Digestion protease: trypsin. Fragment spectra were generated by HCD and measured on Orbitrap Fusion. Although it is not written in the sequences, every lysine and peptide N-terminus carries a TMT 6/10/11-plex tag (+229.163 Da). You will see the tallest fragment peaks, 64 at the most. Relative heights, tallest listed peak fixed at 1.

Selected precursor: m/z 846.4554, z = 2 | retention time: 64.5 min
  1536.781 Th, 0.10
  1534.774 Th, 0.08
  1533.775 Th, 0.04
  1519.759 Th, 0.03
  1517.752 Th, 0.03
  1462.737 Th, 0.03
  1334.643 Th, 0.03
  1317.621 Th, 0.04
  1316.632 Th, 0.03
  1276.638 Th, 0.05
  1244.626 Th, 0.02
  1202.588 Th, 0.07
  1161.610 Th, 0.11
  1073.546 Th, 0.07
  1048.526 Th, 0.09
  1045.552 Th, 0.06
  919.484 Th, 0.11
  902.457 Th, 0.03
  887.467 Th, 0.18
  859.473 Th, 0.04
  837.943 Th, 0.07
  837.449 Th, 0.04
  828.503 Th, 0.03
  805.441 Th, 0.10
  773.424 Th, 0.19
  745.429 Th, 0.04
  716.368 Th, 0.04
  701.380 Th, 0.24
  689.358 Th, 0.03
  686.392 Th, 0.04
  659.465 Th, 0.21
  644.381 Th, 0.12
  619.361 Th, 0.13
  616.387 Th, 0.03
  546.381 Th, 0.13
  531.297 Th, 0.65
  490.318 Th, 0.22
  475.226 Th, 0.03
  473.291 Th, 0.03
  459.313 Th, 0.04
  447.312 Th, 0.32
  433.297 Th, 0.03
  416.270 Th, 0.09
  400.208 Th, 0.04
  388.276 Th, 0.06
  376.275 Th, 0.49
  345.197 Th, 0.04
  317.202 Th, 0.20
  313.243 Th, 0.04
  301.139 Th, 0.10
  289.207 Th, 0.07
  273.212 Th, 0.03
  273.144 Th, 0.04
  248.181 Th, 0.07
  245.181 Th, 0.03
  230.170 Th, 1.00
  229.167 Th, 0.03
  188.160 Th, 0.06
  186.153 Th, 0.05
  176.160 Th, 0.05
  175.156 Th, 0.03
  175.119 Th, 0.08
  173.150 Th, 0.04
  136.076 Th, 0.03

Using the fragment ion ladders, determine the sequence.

Since the precursor at m/z 846.4554 has charge 2+, its neutral mass is 1690.896 Da.

We read the y series from the C-terminus, starting from water plus a proton (19.018):
y1 376.275: +357.257 = K(+229.16)
y2 490.318: +114.043 = N
y3 619.361: +129.043 = E
y4 805.441: +186.080 = W
y5 919.484: +114.043 = N
y6 1048.526: +129.042 = E
y7 1161.610: +113.084 = L/I
y8 1276.638: +115.028 = D
What is left from the last y ion to MH+: 415.27 = a gap, perhaps S + V, after taking off the terminal +229.16

The b series is read from the N-terminus and starts from a proton (1.007):
b1 317.202: +316.195 = S with the terminal +229.16
b2 416.270: +99.068 = V
b3 531.297: +115.027 = D
b4 644.381: +113.084 = L/I
b5 773.424: +129.043 = E
b6 887.467: +114.043 = N
b7 1073.546: +186.079 = W
b8 1202.588: +129.042 = E
b9 1316.632: +114.044 = N
Beyond the last b ion, up to the whole peptide (MH+, less water): 357.26 = K(+229.16)

Match = SVDIENWENK, mass (calc.) = 1690.893 Da. These steps cannot tell L from I.

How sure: 0.99
Ion assignments: 230.17 intact tag, 289.21 a1, 317.20 b1, 376.28 y1, 388.28 a2, 416.27 b2, 473.29 y2-NH3, 490.32 y2, 531.30 b3, 616.39 a4, 619.36 y3, 644.38 b4, 745.43 a5, 773.42 b5, 805.44 y4, 837.45 p-H2O^2+, 837.94 p-NH3^2+, 859.47 a6, 887.47 b6, 902.46 y5-NH3, 919.48 y5, 1045.55 a7, 1048.53 y6, 1073.55 b7, 1161.61 y7, 1202.59 b8, 1276.64 y8, 1316.63 b9